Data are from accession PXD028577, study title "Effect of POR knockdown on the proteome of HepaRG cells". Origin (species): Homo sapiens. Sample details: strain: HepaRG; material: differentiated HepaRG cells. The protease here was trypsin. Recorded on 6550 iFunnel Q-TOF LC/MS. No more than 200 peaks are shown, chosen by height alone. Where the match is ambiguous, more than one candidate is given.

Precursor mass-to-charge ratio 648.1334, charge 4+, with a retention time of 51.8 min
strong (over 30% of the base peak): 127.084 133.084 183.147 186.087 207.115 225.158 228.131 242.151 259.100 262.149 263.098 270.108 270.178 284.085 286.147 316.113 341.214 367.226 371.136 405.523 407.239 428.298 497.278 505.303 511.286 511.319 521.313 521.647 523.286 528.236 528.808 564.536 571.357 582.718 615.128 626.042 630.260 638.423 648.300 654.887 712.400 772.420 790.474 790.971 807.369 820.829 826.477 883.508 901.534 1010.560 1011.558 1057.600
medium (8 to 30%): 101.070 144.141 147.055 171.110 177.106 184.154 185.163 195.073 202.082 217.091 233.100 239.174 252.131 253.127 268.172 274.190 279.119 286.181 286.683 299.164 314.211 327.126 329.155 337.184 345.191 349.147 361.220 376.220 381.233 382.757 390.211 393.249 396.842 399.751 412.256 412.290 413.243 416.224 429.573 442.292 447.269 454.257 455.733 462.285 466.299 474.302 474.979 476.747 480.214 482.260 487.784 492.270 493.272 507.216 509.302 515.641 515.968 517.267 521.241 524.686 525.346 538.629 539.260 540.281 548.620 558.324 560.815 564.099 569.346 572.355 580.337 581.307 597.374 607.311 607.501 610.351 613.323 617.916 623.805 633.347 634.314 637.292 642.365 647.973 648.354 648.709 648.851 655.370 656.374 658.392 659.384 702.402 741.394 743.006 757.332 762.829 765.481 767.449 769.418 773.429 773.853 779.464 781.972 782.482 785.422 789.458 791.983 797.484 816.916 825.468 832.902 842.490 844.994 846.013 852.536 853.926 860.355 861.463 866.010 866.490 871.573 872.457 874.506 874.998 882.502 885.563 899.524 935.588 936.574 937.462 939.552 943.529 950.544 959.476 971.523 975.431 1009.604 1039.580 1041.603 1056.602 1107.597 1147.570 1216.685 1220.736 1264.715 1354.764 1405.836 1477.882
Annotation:
mz,ion
262.15,y(2) +SR
361.22,y(3) +V
474.30,y(4) +L
571.36,y(5) +P
286.18,y(5)++
658.39,y(6) +S
772.42,y(7) +N
943.53,y(8) +K(+43.01)
1056.60,y(9) +L
528.81,y(9)++
790.47,y(14)++
939.55,y(17)++ +IGQ
171.11,b(2) +VA
270.18,b(3) +V
511.32,b(6) +LGA
655.37,b(8) +SG
712.40,b(9) +G
825.47,b(10) +I
882.50,b(11) +G
1010.56,b(12) +Q
1107.60,b(13) +P
1039.58,y(9)-NH3
781.97,y(14)-NH3++
874.51,y(16)-NH3++
580.34,b(7)-H2O
797.48,a(10)
202.08,int. SGG
228.13,int. GGI
341.21,int. AVLG
101.07,Q immonium
773.43,y(7) M+1
790.97,y(14)++ M+1
1011.56,b(12) M+1
Rank 1: VAVLGASGGIGQPLSLLLK(+43.01)NSPLVSR
Estimated probability: 0.40
Close rivals: none
Precursor neutral mass: 2588.504 Da